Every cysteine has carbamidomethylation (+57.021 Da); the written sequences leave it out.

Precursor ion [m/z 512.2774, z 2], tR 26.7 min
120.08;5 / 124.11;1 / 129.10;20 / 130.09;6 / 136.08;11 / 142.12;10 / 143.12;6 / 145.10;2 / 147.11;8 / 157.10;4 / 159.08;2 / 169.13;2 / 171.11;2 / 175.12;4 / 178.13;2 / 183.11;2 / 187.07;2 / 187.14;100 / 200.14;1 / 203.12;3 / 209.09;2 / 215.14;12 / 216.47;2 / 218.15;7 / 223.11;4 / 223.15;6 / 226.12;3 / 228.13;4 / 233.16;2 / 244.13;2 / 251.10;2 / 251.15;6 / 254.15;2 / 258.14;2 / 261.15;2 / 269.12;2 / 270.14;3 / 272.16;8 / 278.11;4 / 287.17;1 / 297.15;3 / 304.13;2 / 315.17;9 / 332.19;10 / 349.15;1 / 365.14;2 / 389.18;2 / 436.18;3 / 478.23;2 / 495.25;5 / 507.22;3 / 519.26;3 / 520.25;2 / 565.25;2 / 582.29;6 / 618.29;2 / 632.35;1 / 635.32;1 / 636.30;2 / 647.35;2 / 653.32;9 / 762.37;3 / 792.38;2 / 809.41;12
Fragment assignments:
147.11	y1
218.15	y2
332.19	y3
495.25	y4
582.29	y5
653.32	y6
809.41	y8
215.14	b2
272.16	b3
129.10	y1-H2O
130.09	y1-NH3
200.14	y2-H2O
315.17	y3-NH3
478.23	y4-NH3
565.25	y5-NH3
636.30	y6-NH3
254.15	b3-H2O
187.14	a2
143.12	int. IG-CO
157.10	int. GV
159.08	int. AS
171.11	int. IG
223.11	int. SY-CO
228.13	int. GVA
251.10	int. SY
258.14	int. VAS
278.11	int. YN
349.15	int. YNA
365.14	int. SYN
436.18	int. ASYN
136.08	imm. Y
Ranked matches:
1) TIGVASYNAK (0.99)
Modified residues: none | Elemental formula: C45H74N12O15 | Mass error: +0.6 ppm | Intensity explained: 75% | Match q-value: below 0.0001 | Species: Proteus mirabilis | Measured neutral mass: 1022.540 Da

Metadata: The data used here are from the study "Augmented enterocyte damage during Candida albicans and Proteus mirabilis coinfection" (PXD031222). The study's record names Candida albicans and Proteus mirabilis HI4320. Sample details: strain: HI4320; medium: KBM cell culture medium; treatment: none (unconditioned medium); time: 5 h. The protease here was trypsin. Instrument: Q Exactive HF.